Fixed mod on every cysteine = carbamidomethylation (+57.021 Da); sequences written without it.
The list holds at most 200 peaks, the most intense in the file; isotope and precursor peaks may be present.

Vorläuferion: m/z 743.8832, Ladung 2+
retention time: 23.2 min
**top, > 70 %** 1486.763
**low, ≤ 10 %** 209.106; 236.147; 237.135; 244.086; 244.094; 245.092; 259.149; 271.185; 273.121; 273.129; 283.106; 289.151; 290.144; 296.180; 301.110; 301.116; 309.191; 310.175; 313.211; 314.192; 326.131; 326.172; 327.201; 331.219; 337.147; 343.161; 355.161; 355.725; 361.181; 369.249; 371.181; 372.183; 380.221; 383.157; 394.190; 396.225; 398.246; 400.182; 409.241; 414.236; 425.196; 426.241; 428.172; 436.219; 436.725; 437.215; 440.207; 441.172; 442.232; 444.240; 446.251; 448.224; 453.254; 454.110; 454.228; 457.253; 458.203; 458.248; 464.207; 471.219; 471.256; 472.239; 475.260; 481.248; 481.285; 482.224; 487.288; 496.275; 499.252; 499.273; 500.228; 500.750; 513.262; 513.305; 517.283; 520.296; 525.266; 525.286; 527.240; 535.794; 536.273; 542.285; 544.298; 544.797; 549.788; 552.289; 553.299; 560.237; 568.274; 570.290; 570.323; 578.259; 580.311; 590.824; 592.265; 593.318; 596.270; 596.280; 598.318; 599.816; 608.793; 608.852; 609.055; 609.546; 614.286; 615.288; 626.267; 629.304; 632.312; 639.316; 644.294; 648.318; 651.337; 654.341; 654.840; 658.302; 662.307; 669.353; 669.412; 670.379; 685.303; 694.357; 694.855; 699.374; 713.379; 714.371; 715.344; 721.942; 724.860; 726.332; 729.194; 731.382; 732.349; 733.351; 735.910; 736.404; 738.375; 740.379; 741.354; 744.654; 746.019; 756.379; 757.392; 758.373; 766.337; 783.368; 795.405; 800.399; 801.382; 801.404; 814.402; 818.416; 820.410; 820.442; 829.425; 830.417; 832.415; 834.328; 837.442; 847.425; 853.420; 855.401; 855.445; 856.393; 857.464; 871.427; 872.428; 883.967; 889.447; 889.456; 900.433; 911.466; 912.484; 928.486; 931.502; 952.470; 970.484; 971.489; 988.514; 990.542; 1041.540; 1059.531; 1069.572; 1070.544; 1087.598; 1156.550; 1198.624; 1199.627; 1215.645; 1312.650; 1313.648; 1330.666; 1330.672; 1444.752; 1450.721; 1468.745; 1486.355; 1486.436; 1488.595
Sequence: VGDQVVASVDADRR, probability 99%
Modified residues: none; Formula: C60H103N21O23; Error: -1.2 ppm; Share of listed intensity explained: 83%; Backbone bonds with an ion: 12 of 13; Protein's organism: Caulobacter vibrioides; Neutral mass: 1485.752 Da
Fragment matches:
301.116	int GDQ
313.211	y2-H2O
314.192	y2-NH3
327.201	int QVV
331.219	y2
343.161	int DQV
383.157	b4-NH3
400.182	b4
436.219	y8-H2O++
436.725	y8-H2O++ M+1
442.232	int DQVV
446.251	y3
471.256	a5
482.224	b5-NH3
499.252	b5
499.273	y4-H2O
517.283	y4
544.298	y10++
544.797	y10++ M+1
570.323	a6
580.311	b6-H2O
598.318	b6
599.816	y11-NH3++
632.312	y5
648.318	b13-NH3++
669.353	b7
731.382	y6
738.375	b8-H2O
800.399	y7-H2O
801.382	y7-NH3
818.416	y7
837.442	b9-H2O
889.447	y8
952.470	b10-H2O
970.484	b10
971.489	b10 M+1
988.514	y9
1069.572	y10-H2O
1156.550	b12
1198.624	y11-NH3
1199.627	y11-NH3 M+1
1215.645	y11
1312.650	b13
1313.648	y12-NH3
1330.672	y12
1486.763	precursor

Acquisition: Sample from Caulobacter vibrioides NA1000. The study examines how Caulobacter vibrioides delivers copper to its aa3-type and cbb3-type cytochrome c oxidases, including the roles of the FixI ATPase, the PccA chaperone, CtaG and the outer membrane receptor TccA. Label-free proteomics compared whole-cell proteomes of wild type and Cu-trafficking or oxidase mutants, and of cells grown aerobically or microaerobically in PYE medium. The sample: strain: NA1000; material: whole cells. Digestion enzyme: trypsin. Mass spectrometer: timsTOF Pro.